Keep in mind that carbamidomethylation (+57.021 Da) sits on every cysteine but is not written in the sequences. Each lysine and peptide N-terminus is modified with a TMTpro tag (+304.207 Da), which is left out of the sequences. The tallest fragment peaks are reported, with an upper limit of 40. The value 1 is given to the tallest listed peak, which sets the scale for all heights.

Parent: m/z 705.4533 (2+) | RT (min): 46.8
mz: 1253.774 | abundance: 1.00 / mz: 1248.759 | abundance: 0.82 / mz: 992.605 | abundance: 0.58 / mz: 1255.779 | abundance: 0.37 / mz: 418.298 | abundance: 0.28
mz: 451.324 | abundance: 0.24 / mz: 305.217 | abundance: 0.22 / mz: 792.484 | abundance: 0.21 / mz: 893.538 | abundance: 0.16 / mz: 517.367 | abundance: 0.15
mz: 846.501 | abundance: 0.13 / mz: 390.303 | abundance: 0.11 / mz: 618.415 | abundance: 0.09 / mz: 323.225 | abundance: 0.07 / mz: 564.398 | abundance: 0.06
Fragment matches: 451.324 y1 +K; 792.484 y4 +NNL; 893.538 y5 +T; 992.605 y6 +V; 418.298 b1 +I; 517.367 b2 +V; 618.415 b3 +T; 846.501 b5 +NN; 390.303 a1; 305.217 whole tag
Peptide: IVTNNLK (99%)
PTMs: only the fixed ones
Elemental formula: C51[13C]14H114N12[15N]4O17
Calculated monoisotopic mass: 1408.8899 Da
Error: +1.5 ppm
Share of listed intensity explained: 48%
Bonds covered: 5 of 6
Protein: Tropomyosin beta chain (TPM2, P07951)
Protein positions: 199-205

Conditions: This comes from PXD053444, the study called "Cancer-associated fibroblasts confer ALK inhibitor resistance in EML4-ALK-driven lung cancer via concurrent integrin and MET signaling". Sample origin: Homo sapiens. Experimental condition: run type: fraction series; extract: whole proteome (no phospho-enrichment); tmt channels: vehicle (DMSO) or ALK inhibitor (AL1), monoculture or coculture with fibroblasts, 4 replicates each; fraction: 23. The digest was prepared with trypsin. Data acquired on Q Exactive.